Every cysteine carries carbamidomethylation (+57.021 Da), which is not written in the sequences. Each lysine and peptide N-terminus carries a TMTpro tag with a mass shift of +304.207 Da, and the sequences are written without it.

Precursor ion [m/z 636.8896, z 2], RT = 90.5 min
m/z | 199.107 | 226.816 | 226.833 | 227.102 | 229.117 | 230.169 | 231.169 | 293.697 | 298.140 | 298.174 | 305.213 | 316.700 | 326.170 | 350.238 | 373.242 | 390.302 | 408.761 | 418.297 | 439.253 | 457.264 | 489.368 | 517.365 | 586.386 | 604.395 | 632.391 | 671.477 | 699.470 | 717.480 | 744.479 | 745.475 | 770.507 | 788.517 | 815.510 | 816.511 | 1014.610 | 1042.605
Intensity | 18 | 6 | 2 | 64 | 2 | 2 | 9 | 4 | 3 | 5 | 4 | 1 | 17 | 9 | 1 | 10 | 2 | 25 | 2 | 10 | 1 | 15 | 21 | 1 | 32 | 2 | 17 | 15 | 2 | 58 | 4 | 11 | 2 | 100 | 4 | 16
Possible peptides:
#1 IVS[Formyl]LAPEVL | good, 85%
Modified residues: formylation on S3
Molecular formula: C53[13C]7H102N10[15N]2O17
Precursor error: -1.2 ppm
Explained intensity: 84%
Organism: Bdellovibrio bacteriovorus
Neutral mass: 1271.765 Da
Interpreted peaks:
231.169 → y2
457.264 → y4
418.297 → b1
517.365 → b2
632.391 → b3
745.475 → b4
816.511 → b5
1042.605 → b7
439.253 → y4-H2O
390.302 → a1
489.368 → a2
604.395 → a3
717.480 → a4
788.517 → a5
1014.610 → a7
199.107 → int. PE-CO
227.102 → int. PE
229.117 → int. S[Formyl]L
298.140 → int. APE
326.170 → int. PEV
305.213 → whole tag

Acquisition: The digesting enzyme was trypsin. Measured on Orbitrap Fusion Lumos.